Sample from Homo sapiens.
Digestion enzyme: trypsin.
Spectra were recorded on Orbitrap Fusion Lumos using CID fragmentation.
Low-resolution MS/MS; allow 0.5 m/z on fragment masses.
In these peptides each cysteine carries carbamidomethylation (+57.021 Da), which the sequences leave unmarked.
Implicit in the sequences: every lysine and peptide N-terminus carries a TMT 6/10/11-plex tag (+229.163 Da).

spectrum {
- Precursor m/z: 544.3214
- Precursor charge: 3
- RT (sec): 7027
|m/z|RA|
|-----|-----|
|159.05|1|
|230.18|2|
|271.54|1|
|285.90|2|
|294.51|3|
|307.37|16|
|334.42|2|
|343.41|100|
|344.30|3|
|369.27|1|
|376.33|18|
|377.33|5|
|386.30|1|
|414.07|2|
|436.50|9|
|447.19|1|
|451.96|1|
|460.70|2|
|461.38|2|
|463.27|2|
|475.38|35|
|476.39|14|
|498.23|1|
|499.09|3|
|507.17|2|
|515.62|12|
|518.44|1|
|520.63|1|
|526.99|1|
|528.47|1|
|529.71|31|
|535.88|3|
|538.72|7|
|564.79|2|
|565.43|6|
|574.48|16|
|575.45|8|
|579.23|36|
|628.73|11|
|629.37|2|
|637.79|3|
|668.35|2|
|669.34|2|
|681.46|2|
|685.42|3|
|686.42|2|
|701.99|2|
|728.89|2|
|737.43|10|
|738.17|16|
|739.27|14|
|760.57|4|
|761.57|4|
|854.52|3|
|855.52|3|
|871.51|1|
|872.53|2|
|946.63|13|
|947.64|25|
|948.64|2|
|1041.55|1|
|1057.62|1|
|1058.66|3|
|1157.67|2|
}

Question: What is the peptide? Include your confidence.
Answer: {"RPSDWWVVK": "secure"}

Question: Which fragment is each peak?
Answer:
ion	m/z
b3²⁺	285.90
b4-H2O²⁺	334.42
b4²⁺	343.41
y1	376.33
y1 iso1	377.33
b5²⁺	436.50
y2	475.38
y2 iso1	476.39
b6²⁺	529.71
y3	574.48
y3 iso1	575.45
b7²⁺	579.23
b8²⁺	628.73
b4	685.42
y4	760.57
b5-NH3	854.52
b5	871.51
y5	946.63
b6	1057.62

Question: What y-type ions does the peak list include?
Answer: y1, y2, y3, y4 and y5.

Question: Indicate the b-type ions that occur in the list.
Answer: b3, b4, b5, b6, b7 and b8.

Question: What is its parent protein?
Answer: Centromere protein C (CENPC, Q03188), residues 526 to 534.

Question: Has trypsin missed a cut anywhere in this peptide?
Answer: Zero.